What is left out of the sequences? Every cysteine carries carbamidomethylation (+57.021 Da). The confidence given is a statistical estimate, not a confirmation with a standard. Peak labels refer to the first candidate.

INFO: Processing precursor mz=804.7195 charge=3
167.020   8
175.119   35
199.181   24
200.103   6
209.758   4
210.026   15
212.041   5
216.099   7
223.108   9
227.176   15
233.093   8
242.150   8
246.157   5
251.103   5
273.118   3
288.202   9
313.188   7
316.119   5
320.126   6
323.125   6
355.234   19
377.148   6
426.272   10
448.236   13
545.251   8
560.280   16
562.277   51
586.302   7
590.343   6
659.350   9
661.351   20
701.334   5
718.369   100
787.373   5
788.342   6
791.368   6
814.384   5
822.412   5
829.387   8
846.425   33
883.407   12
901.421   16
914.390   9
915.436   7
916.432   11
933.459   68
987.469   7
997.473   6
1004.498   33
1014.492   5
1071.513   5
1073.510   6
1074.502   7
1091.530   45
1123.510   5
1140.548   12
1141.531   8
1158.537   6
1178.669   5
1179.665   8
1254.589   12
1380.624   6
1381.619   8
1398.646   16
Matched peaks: 718.369: y6 | 933.459: y8 | 562.277: y4 | 1091.530: y10 | 175.119: y1 | 1004.498: y9 | 846.425: y7 | 199.181: a2 | 661.351: y5 | 355.234: b3 | 901.421: b9 | 1398.646: y13 | 227.176: b2 | 448.236: y3 | 883.407: b9-H2O | 1140.548: b12-H2O | 1254.589: y11 | 916.432: y8-NH3 | 426.272: b4 | 223.108: SY-CO internal | 288.202: y2 | 1141.531: b12-NH3 | 233.093: SY-H2O internal | 242.150: LQ internal | 545.251: y4-NH3 | 1381.619: y13-NH3 | 216.099: SQ internal | 313.188: LQA internal | 586.302: b5 | 1074.502: y10-NH3 | 915.436: y8-H2O | 987.469: y9-NH3 | 1073.510: y10-H2O | 1380.624: y13-H2O | 791.368: y15-NH3 2+ | 997.473: b10-NH3 | 200.103: QA internal | 1071.513: b11 | 251.103: SY internal | 701.334: y6-NH3 | 1014.492: b10 | 814.384: b8 | 273.118: SQG internal
Ranked matches:
  ILQACGGNSLGSYSASQGVNCIR [very strong]
PTMs: only the fixed ones; Mass error: +1.9 ppm; Share of listed intensity explained: 82%; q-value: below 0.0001; Order taken from the database: G6-N8

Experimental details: Digested with trypsin. Data acquired on Q Exactive.